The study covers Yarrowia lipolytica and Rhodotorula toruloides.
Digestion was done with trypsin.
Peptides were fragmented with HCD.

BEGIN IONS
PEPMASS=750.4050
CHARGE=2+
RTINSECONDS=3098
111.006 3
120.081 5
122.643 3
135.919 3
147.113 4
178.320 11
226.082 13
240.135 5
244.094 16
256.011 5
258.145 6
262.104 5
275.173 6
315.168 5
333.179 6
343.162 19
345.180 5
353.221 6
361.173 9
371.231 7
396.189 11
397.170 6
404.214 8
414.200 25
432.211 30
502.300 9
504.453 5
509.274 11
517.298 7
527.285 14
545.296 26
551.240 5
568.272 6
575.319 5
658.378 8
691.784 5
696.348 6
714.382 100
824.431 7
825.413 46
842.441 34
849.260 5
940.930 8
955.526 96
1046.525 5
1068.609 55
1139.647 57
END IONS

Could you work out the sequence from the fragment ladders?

With m/z 750.4050 and charge 2+, the precursor has a neutral mass of 1498.795 Da.

The y ions, taken from the C-terminus, build up from water plus a proton (19.018):
y1 147.113: +128.095 = K
y2 275.173: +128.060 = Q
y4 502.300: +227.127 = a gap consistent with A + R, or L/I + N, or Q + V
y6 714.382: +212.082 = a gap consistent with D + P
y7 842.441: +128.059 = Q
y8 955.526: +113.085 = L/I
y9 1068.609: +113.083 = L/I
y10 1139.647: +71.038 = A
From the last y ion up to MH+: 360.16 = unidentified residues

b series, read from the N-terminus, beginning at a proton (1.007):
b ion 262.104: +261.097 = a gap consistent with F + N, or M(+15.99) + N
b ion 361.173: +99.069 = V
b ion 432.211: +71.038 = A
b ion 545.296: +113.085 = L/I
b ion 658.378: +113.082 = L/I

That gives [261.097]VALLQ[212.082][227.127]QK; these steps do not settle the rest. Read L as L or I.

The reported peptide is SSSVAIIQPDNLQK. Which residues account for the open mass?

261.097 = SSS (calculated 261.096)
212.082 = PD (calculated 212.080)
227.127 = NL (calculated 227.127)
The whole peptide comes to 1498.799 Da, against 1498.795 measured.

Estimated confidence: 0.99
Fragment matches:
| m/z | ion |
|---|---|
| 147.113 | y1 |
| 244.094 | b3-H2O |
| 258.145 | y2-NH3 |
| 262.104 | b3 |
| 275.173 | y2 |
| 333.179 | a4 |
| 343.162 | b4-H2O |
| 345.180 | SSVA internal |
| 361.173 | b4 |
| 371.231 | y3-NH3 |
| 404.214 | a5 |
| 414.200 | b5-H2O |
| 432.211 | b5 |
| 502.300 | y4 |
| 517.298 | a6 |
| 527.285 | b6-H2O |
| 545.296 | b6 |
| 568.272 | PDNLQ internal |
| 658.378 | b7 |
| 714.382 | y6 |
| 824.431 | y7-H2O |
| 825.413 | y7-NH3 |
| 842.441 | y7 |
| 955.526 | y8 |
| 1068.609 | y9 |
| 1139.647 | y10 |